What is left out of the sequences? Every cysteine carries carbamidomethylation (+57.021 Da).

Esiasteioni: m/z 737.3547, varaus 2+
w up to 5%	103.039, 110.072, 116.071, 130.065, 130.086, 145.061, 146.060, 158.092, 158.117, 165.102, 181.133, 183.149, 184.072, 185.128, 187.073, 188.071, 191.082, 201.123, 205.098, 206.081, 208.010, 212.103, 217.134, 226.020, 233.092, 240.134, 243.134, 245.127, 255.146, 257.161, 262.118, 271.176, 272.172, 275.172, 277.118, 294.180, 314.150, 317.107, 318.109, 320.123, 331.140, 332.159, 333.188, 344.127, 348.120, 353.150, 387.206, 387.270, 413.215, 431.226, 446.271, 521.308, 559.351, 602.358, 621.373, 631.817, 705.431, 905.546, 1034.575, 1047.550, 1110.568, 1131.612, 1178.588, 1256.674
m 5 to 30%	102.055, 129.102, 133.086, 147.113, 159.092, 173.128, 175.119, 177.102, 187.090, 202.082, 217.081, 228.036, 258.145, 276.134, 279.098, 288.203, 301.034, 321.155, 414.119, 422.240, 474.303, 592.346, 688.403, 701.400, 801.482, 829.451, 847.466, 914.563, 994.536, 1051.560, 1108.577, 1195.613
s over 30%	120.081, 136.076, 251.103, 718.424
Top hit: DYSGGFEPFSVLR
Confidence in the match: 99%
Modifications: none
Formula: C68H96N16O21
Monoisotopic mass: 1472.6936 Da
Bonds covered: 11 of 12
Protein's organism: Homo sapiens
Observed mass: 1472.695 Da
Residues whose order the peaks leave open: D1-Y2
Peak identities: 175.119 -> y(1); 288.203 -> y(2); 387.270 -> y(3); 474.303 -> y(4); 621.373 -> y(5); 718.424 -> y(6); 847.466 -> y(7); 994.536 -> y(8); 1051.560 -> y(9); 1108.577 -> y(10); 1195.613 -> y(11); 279.098 -> b(2); 158.092 -> y(1)-NH3; 271.176 -> y(2)-NH3; 701.400 -> y(6)-NH3; 829.451 -> y(7)-H2O; 1178.588 -> y(11)-NH3; 348.120 -> b(3)-H2O; 251.103 -> a(2); 145.061 -> internal SG; 177.102 -> internal GF-CO; 184.072 -> internal SGG-H2O; 202.082 -> internal SGG; 205.098 -> internal GF; 217.134 -> internal PF-CO; 245.127 -> internal PF; 262.118 -> internal GGF; 277.118 -> internal FE; 314.150 -> internal PFS-H2O; 332.159 -> internal PFS; 431.226 -> internal PFSV; 102.055 -> immonium E; 120.081 -> immonium F; 136.076 -> immonium Y

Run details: Organism: Homo sapiens. The sample: material: primary macrophages; treatment: uninfected; time: 6 h; extract: phosphopeptide enrichment (iron affinity); method: Q Exactive positive DDA top10 HCD, 110 min gradient. The fragmentation method was HCD.